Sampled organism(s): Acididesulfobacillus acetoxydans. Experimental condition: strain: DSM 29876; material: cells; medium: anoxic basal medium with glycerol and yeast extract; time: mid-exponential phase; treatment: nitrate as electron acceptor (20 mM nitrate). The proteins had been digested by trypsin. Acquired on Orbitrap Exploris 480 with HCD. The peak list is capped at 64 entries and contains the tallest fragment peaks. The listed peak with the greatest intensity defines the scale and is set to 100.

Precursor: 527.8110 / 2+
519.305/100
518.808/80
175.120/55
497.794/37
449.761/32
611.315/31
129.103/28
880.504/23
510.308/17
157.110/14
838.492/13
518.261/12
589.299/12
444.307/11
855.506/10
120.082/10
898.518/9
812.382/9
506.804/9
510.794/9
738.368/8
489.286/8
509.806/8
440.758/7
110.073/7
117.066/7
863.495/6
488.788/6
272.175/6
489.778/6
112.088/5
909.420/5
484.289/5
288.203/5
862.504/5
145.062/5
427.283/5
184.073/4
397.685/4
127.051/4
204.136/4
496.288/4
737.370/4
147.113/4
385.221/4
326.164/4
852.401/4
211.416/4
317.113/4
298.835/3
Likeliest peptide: RPIEDLRR, moderate, 80%; alternatively something unlisted, very low, 20%
Peak labels: 519.305 -> parent-17^2, 518.808 -> parent-18^2, 175.120 -> y1, 449.761 -> y7^2, 611.315 -> b5, 880.504 -> b7, 157.110 -> y1-18, 444.307 -> y3, 898.518 -> y7, 440.758 -> b7^2, 112.088 -> imm(R-17), 862.504 -> b7-18, 427.283 -> y3-17, 496.288 -> b4, 385.221 -> internal-DLR